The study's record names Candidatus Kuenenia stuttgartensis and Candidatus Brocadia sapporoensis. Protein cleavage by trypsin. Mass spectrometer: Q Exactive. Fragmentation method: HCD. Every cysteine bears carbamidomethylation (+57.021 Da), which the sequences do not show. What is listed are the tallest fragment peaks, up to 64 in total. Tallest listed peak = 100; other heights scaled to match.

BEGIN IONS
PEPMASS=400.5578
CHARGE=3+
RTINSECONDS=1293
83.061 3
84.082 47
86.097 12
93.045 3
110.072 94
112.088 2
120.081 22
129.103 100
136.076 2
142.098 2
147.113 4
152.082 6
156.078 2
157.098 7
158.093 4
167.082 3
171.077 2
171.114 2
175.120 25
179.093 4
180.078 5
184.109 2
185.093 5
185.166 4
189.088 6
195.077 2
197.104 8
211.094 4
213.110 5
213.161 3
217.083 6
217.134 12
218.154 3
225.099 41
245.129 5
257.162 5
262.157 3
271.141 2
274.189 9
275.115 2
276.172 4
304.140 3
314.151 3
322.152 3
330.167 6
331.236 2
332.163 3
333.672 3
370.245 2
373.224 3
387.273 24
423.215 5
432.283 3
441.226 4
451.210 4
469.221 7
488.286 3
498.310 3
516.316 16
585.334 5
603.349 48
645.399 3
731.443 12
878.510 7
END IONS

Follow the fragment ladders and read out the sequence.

Given a precursor m/z of 400.5578 and a charge of 3+, the neutral mass equals 1198.652 Da.

The y ions, taken from the C-terminus, build up from water plus a proton (19.018):
y1 175.120: +156.102 = R
y2 274.189: +99.069 = V
y3 387.273: +113.084 = L/I
y4 516.316: +129.043 = E
y5 603.349: +87.033 = S
y6 731.443: +128.094 = K
y7 878.510: +147.067 = F
Mass difference, last y ion to MH+: 321.15 = a gap, left open

The b ions, taken from the N-terminus, build up from a proton (1.007):
b2 225.099: +224.092 = possibly H + S
b3 322.152: +97.053 = P
b4 469.221: +147.069 = F

That gives <224.092>PFKSELVR; these steps do not settle the rest. Mass does not tell L from I, so L stands for either.

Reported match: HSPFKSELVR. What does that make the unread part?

Gap 224.092 -> HS (224.091)
The whole peptide comes to 1198.646 Da, against 1198.652 measured.

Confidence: confident
Ion assignments: y1+ (175.120) | y2+ (274.189) | y3+ (387.273) | y4+ (516.316) | y5+ (603.349) | y6+ (731.443) | y7+ (878.510) | y8++ (488.286) | b2+ (225.099) | b3+ (322.152) | b4+ (469.221) | y1-NH3+ (158.093) | y2-NH3+ (257.162) | y3-NH3+ (370.245) | y4-H2O+ (498.310) | y5-H2O+ (585.334) | b3-H2O+ (304.140) | b4-H2O+ (451.210) | b6-H2O++ (333.672) | a2+ (197.104) | a4+ (441.226) | internal SP-CO (157.098) | internal SP-H2O (167.082) | internal SP (185.093) | internal LV-CO (185.166) | internal SE-CO (189.088) | internal LV (213.161) | internal SE (217.083) | internal PF-CO (217.134) | internal PF (245.129) | internal FK (276.172) | internal SPF-H2O (314.151) | internal SEL (330.167) | internal SPF (332.163) | internal PFK (373.224) | imm(K-NH3) (84.082) | imm(L/I) (86.097) | imm(H) (110.072) | imm(R-NH3) (112.088) | imm(F) (120.081)